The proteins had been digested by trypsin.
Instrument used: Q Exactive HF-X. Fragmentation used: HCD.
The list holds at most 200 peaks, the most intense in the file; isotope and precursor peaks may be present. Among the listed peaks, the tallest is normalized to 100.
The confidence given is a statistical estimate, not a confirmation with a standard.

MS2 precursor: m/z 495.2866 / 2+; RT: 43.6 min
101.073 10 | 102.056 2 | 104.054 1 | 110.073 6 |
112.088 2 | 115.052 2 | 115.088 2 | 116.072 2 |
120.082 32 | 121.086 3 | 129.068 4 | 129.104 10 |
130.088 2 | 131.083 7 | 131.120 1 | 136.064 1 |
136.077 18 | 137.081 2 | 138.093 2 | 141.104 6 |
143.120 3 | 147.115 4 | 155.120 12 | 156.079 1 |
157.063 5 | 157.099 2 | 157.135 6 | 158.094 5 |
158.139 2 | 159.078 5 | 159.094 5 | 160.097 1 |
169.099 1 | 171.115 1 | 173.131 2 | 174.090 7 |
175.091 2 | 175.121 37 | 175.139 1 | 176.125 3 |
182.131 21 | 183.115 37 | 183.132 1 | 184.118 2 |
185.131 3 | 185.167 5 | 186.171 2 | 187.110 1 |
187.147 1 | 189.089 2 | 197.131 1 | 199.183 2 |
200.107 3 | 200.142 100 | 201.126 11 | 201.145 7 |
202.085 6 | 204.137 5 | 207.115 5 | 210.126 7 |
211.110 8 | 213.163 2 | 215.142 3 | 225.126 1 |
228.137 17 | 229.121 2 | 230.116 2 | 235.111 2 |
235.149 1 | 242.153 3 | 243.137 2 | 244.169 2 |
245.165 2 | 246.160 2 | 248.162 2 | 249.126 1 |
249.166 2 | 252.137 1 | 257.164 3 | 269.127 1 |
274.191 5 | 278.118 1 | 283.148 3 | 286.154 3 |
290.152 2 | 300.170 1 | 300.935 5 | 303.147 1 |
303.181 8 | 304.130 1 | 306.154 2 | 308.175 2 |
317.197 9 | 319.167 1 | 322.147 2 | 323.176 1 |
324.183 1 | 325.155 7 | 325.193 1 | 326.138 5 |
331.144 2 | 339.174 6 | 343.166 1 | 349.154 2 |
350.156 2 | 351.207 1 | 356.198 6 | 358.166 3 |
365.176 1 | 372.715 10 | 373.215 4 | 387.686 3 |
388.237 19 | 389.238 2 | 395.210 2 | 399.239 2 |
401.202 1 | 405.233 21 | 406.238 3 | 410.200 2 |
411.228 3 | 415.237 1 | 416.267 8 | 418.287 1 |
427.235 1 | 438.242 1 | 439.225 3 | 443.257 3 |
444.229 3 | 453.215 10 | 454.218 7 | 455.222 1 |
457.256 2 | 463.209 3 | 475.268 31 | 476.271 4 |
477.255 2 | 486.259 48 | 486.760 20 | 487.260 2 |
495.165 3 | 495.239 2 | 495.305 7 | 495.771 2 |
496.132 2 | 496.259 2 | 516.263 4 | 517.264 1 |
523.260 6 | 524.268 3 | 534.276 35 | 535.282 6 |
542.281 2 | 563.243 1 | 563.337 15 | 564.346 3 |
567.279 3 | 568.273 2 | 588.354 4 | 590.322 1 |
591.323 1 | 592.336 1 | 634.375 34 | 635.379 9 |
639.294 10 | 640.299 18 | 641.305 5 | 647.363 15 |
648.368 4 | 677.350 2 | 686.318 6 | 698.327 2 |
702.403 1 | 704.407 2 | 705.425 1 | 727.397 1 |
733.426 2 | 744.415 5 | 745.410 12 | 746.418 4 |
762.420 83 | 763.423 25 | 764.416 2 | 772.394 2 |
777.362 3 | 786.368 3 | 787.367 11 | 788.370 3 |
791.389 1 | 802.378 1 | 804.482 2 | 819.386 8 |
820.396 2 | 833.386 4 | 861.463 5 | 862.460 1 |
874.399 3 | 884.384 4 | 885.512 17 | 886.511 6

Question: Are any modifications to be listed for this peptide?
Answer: No reportable modification.

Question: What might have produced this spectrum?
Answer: NIQAFIQR
Confidence: confident

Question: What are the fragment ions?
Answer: 101.073 is imm Q; 112.088 is imm R-NH3; 120.082 is imm F; 121.086 is imm F isotope; 158.094 is y1-NH3; 175.121 is y1; 176.125 is y1 isotope; 200.142 is a2; 201.145 is a2 isotope; 210.126 is b2-H2O; 211.110 is b2-NH3; 228.137 is b2; 286.154 is y2-NH3; 303.181 is y2; 339.174 is b3-NH3; 356.198 is b3; 399.239 is y3-NH3; 416.267 is y3; 427.235 is b4; 563.337 is y4; 564.346 is y4 isotope; 634.375 is y5; 635.379 is y5 isotope; 745.410 is y6-NH3; 746.418 is y6-NH3 isotope
Probable second peptide in the scan: NSFWYDR, 2+, precursor 494.23. Ions: 202.085 is b2; 290.152 is y2; 349.154 is b3; 453.215 is y3; 639.294 is y4; 786.368 is y5